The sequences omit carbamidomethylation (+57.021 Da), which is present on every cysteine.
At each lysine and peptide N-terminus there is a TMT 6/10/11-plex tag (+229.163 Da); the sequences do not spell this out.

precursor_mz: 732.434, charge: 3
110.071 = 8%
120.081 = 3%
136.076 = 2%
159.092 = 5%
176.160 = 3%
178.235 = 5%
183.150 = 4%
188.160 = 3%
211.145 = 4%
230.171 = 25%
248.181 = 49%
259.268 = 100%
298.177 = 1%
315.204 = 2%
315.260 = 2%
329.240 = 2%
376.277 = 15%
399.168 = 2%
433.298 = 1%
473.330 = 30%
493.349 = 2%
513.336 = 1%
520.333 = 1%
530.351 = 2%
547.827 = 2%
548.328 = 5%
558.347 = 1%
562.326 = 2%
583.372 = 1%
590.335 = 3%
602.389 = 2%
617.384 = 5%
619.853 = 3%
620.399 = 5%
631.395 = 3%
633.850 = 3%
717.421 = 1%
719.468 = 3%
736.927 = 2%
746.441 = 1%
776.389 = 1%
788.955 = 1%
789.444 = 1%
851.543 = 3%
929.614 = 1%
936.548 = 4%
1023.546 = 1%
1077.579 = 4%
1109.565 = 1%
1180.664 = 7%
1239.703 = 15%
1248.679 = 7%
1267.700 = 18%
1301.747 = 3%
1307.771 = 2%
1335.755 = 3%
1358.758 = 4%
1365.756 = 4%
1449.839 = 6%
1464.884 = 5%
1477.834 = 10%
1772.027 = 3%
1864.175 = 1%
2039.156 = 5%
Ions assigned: 376.277 is y1 +K | 473.330 is y2 +P | 620.399 is y3 +F | 719.468 is y4 +V | 929.614 is y6 +PL | 590.335 is b6^2 | 633.850 is b7^2 +S | 602.389 is y3-H2O | 1248.679 is b7-H2O | 851.543 is a3 | 120.081 is imm. F | 136.076 is imm. Y | 159.092 is imm. W | 230.171 is whole tag
Match: EKYGWGSPLVFPK
Assignment confidence: 0.99
PTMs: only the fixed ones
Molecular formula: C98[13C]12H166N19[15N]3O24
Monoisotopic mass: 2194.2759 Da
Explained intensity: 25%
Protein match: Probable NADH-dependent butanol dehydrogenase 1 (yugJ, O05239)
Location: 159-171
Protein's organism: Bacillus subtilis
Observed mass: 2194.280 Da
Residues the ladder does not order: E1-G6, P8-L9

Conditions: Sample source (organism): Bacillus subtilis PY79. The proteins had been digested by trypsin. Instrument | Orbitrap Fusion.